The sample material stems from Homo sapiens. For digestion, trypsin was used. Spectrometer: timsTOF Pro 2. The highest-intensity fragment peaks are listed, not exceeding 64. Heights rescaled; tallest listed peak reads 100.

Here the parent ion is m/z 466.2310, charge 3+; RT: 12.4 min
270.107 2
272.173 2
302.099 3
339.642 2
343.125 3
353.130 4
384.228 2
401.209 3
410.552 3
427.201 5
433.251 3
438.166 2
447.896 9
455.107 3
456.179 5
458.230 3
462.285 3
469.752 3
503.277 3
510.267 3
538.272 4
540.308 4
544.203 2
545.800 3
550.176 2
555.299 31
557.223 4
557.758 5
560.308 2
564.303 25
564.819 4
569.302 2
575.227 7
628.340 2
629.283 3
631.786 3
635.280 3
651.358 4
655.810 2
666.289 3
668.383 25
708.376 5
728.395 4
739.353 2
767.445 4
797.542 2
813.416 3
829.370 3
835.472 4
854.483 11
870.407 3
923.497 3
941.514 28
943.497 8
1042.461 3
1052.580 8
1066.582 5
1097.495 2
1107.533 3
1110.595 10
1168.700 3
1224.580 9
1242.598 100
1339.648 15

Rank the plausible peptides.
GPN[+0.9840]GESSVIHDRK (0.95)

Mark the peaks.
ion	m/z
y4	555.299
y5	668.383
y6	767.445
y6++	384.228
y7	854.483
y8	941.514
y10++	564.303
y11	1242.598
y12	1339.648
b3	270.107
b5	456.179
y3-NH3	401.209
y4-NH3	538.272
y5-NH3	651.358
y8-H2O	923.497
y11-H2O	1224.580
b5-H2O	438.166
internal-N[+0.9840]GE	302.099

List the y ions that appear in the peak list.
y4, y5, y6, y7, y8, y10, y11 and y12.

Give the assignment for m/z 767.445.
At m/z 767.445: y6, corresponding to the last 6 residues (VIHDRK), charge 1+.

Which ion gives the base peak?
Ion: y11. m/z: 1242.598. Corresponds to the last 11 residues (NGESSVIHDRK), charge 1+.

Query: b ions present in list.
b3 and b5.